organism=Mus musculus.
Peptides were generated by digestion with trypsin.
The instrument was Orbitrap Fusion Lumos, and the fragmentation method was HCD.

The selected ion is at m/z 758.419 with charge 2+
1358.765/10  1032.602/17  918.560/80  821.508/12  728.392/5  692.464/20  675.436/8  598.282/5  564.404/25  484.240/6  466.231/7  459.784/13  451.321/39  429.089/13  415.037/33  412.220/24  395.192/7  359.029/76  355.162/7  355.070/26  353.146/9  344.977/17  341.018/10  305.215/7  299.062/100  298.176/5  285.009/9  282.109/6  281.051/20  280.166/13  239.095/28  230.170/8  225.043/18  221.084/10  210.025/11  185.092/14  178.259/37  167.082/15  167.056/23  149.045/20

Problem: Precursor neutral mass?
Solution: The m/z less the proton mass (1.00728), all multiplied by 2, is 1514.823 Da.

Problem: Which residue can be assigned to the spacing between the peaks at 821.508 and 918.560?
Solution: The observed gap, 97.052, agrees with the residue mass of proline (P), 97.053.

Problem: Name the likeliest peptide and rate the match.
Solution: ADPSLNPEQLK(+304.21) [secure]

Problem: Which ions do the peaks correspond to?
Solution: 280.166 is int(PSL-H2O), 298.176 is int(PSL), 305.215 is cleaved tag, 353.146 is b4-H2O, 355.162 is int(PEQ), 412.220 is int(PSLN), 451.321 is y1, 459.784 is y5++, 466.231 is b5-H2O, 484.240 is b5, 564.404 is y2, 598.282 is b6, 675.436 is y3-NH3, 692.464 is y3, 821.508 is y4, 918.560 is y5, 1032.602 is y6

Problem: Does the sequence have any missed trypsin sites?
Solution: No site was missed.

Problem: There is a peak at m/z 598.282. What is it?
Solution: m/z 598.282: b6, the first 6 residues (ADPSLN), charge 1+.

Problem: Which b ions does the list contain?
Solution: b5 and b6.